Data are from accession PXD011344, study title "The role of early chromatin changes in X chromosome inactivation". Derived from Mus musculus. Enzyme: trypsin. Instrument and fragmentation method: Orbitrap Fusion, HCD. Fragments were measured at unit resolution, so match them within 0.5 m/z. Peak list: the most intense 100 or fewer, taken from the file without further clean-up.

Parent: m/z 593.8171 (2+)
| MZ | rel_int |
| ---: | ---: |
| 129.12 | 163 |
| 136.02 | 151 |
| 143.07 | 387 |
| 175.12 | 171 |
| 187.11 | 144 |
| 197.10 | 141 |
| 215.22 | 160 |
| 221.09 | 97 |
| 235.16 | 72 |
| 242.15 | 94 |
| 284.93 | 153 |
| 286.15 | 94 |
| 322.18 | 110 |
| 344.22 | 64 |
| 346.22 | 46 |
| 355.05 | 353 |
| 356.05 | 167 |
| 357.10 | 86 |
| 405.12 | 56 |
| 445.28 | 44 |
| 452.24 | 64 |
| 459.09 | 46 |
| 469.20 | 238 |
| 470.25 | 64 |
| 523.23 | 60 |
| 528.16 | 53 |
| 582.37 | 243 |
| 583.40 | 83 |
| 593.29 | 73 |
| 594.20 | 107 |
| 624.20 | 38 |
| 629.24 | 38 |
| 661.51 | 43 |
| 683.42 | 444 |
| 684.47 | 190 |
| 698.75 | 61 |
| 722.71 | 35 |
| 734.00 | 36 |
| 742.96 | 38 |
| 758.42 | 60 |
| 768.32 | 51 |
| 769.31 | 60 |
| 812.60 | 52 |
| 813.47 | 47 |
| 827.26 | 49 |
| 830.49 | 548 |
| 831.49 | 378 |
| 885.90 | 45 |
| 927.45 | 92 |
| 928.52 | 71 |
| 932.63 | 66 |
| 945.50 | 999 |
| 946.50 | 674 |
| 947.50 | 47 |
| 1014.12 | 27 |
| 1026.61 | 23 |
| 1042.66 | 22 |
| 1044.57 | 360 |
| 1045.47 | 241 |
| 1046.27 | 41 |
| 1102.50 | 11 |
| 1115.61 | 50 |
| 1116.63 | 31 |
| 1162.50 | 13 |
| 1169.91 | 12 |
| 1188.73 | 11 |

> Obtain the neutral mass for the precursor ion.
Computed: 1185.620 Da. Method: (m/z − 1.00728) × 2.

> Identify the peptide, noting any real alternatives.
AAVDFTLFFR
Probability correct: 99%

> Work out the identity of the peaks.
143.07: b2
175.12: y1
242.15: b3
322.18: y2
452.24: y3-NH3
469.20: y3
470.25: y3 13C
582.37: y4
583.40: y4 13C
683.42: y5
684.47: y5 13C
812.60: y6-H2O
830.49: y6
831.49: y6 13C
927.45: y7-H2O
945.50: y7
946.50: y7 13C
1026.61: y8-H2O
1044.57: y8
1045.47: y8 13C
1115.61: y9
1116.63: y9 13C

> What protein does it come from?
Tyrosine-protein phosphatase non-receptor type 13 (Ptpn13, Q64512), residues 643 to 652.